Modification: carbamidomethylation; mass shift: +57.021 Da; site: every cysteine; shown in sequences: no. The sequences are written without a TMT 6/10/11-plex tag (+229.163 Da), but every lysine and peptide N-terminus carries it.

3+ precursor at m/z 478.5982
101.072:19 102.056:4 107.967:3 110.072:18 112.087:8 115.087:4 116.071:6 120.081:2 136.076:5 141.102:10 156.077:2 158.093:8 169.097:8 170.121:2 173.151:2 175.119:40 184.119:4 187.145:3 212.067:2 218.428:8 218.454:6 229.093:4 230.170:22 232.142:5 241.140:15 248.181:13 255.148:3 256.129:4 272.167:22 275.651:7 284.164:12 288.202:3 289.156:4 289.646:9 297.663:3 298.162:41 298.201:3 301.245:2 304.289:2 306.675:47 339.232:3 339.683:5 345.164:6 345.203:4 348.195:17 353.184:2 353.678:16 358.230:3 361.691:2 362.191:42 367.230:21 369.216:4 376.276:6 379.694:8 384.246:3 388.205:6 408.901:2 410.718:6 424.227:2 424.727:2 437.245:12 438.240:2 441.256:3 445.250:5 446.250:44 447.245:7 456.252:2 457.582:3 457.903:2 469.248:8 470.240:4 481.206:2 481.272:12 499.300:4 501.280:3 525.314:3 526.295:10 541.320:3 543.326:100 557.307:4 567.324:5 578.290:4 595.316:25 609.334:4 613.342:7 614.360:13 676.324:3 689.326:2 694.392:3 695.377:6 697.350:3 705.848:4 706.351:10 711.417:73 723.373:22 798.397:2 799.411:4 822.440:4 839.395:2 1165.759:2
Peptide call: HNNQPAPGTLR
How sure: high
Mods: only the fixed ones
Monoisotopic mass: 1432.7738 Da
Precursor error: -0.7 ppm
Backbone bonds with an ion: 8 of 10
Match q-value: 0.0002
Protein's organism: Rattus norvegicus
Fragment annotation: y5 at 543.33, y7 at 711.42, b4^2 at 362.19, b3^2 at 298.16, y1 at 175.12, b3 at 595.32, intact tag at 230.17, y5^2 at 272.17, b4 at 723.37, b1 at 367.23, Q immonium at 101.07, H immonium at 110.07, b4-NH3^2 at 353.68, b2^2 at 241.14, y6 at 614.36, b2 at 481.27, b4-NH3 at 706.35, y5-NH3 at 526.30, int PA-CO at 141.10, b3-NH3^2 at 289.65, R-NH3 immonium at 112.09, y1-NH3 at 158.09, int PA at 169.10, b5^2 at 410.72, a4 at 695.38, a3 at 567.32, int PGT at 256.13, b3-NH3 at 578.29, int NN at 229.09, int PGTL at 369.22, b1^2 at 184.12, b3-H2O^2 at 289.16, a1 at 339.23, y2 at 288.20, y7-NH3 at 694.39, y5-H2O at 525.31, b4-H2O^2 at 353.18

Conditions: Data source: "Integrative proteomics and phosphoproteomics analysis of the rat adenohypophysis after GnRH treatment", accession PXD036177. Source species: Rattus norvegicus. Conditions of this sample: material: adenohypophysis; multiplexed conditions: negative control and GnRH (gonadorelin) treated. The protein sample was treated with trypsin for digestion. Recorded with HCD fragmentation (instrument: Q Exactive HF).